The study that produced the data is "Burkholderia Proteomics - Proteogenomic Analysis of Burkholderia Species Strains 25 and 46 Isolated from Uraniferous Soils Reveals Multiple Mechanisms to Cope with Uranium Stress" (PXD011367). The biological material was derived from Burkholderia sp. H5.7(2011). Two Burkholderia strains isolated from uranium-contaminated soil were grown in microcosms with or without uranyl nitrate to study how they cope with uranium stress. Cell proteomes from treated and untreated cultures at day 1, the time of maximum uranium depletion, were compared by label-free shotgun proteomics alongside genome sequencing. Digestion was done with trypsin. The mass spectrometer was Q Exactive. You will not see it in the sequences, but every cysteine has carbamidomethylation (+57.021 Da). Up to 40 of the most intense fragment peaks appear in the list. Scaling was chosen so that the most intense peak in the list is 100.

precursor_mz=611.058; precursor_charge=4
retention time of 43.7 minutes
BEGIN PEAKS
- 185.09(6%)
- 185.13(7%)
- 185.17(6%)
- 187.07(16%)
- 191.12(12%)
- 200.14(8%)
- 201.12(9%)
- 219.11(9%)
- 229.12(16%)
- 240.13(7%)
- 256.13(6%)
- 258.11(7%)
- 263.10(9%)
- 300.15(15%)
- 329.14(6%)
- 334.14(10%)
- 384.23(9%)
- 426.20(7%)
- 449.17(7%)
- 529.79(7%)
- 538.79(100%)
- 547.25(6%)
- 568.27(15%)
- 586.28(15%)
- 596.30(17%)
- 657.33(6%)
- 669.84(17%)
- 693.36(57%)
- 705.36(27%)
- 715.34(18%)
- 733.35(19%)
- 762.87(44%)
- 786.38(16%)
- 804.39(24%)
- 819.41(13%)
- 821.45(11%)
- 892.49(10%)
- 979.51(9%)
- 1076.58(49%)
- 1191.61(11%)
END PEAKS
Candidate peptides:
1. EKDAAAFALDAFDPSAKPFSSGAK (99%)
PTMs: none
Formula: C110H165N27O36
Backbone bonds with an ion: 13 of 23
Protein: Polyphosphate kinase (BW685_15820, A0A1R1JB17)
Order not shown by the fragments: E1-A6, F19-K24
Fragment matches: internal PS (185.09) | internal AL (185.13) | internal DA (187.07) | internal AF-CO (191.12) | y2-H2O (200.14) | y2-NH3 (201.12) | internal AF (219.11) | internal LD (229.12) | b2-H2O (240.13) | internal PSA (256.13) | internal DAA (258.11) | internal FD (263.10) | internal ALD (300.15) | internal DAAA (329.14) | internal DAF (334.14) | internal PSAK (384.23) | b4-H2O (426.20) | internal DAFD (449.17) | y11-H2O++ (529.79) | y11++ (538.79) | internal PFSSGA (547.25) | b6-H2O (568.27) | b6 (586.28) | y6 (596.30) | y13++ (669.84) | y7 (693.36) | y14++ (705.36) | b7-H2O (715.34) | b7 (733.35) | y15++ (762.87) | b8-H2O (786.38) | b8 (804.39) | y16++ (819.41) | y8 (821.45) | y9 (892.49) | y10 (979.51) | y11 (1076.58) | y12 (1191.61)